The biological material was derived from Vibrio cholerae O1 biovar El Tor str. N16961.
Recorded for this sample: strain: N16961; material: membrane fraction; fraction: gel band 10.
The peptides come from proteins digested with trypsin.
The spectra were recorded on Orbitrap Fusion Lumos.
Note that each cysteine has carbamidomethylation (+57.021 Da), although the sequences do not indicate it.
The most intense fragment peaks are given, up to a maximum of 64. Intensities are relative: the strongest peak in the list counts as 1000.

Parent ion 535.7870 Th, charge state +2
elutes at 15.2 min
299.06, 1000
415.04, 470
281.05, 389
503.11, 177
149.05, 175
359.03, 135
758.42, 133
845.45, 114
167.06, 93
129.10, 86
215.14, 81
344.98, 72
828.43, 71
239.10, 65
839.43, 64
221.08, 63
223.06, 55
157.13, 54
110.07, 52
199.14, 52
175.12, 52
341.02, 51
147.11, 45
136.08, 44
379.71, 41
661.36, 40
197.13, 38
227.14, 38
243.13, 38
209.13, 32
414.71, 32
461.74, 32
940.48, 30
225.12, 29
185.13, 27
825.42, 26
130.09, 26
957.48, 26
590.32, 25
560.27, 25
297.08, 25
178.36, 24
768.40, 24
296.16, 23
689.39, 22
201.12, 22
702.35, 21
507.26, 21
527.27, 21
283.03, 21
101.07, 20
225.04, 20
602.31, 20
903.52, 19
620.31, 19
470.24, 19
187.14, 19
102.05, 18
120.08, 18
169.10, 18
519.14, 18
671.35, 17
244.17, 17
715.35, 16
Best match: IELAHCLSK
Confidence: 90%
Mods: only the fixed ones | Elemental formula: C46H79N13O14S | Monoisotopic mass: 1069.5590 Da | Mass error: +0.4 ppm | Cleavages seen: 5 of 8 | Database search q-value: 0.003 | Source protein: diguanylate cyclase (VC_A0049, Q9KNB6) | Species: Vibrio cholerae
Assignments: immonium E (102.05), immonium H (110.07), y1-H2O (129.10), y1-NH3 (130.09), y1 (147.11), a2 (215.14), b2-H2O (225.12), b2 (243.13), y8-H2O++ (470.24), y4 (507.26), p-NH3++ (527.27), y6 (715.35), y8 (957.48)